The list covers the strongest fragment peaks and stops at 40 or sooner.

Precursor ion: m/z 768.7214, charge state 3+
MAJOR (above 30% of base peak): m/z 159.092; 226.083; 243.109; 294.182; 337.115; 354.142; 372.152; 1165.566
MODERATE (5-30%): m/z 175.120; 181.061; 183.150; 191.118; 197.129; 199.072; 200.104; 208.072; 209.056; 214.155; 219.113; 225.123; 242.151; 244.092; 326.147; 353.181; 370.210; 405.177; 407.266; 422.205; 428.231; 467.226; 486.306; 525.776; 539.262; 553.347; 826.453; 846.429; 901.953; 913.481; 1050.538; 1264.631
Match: ENQLQAGLWVDHSSANFLFK, confident, 99%
Modified residues: none; Formula: C105H154N28O31; Monoisotopic mass: 2303.1335 Da; Precursor mass error: +3.9 ppm; Explained intensity: 68%; Cleavages seen: 11 of 19; Protein: TonB-dependent receptor (NITMOv2_1614, A0A0K2GAR6); Taxon: Nitrospira moscoviensis
Fragment matches: 354.142 b(3)-H2O, 226.083 b(2)-H2O, 294.182 y(2), 159.092 Imm-W, 243.109 internal NQ, 1165.566 y(10), 372.152 b(3), 913.481 y(8), 242.151 internal QL, 1050.538 y(9), 244.092 b(2), 1264.631 y(11), 467.226 b(4)-H2O, 407.266 y(3), 846.429 y(15)(2+), 428.231 internal AGLW, 200.104 internal QA, 901.953 y(16)-NH3(2+), 370.210 y(6)(2+), 826.453 y(7), 525.776 y(9)(2+), 214.155 internal QL-CO

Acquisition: The sample is from Nitrospira moscoviensis. Enzymatic digestion was performed using trypsin. The instrument was Q Exactive.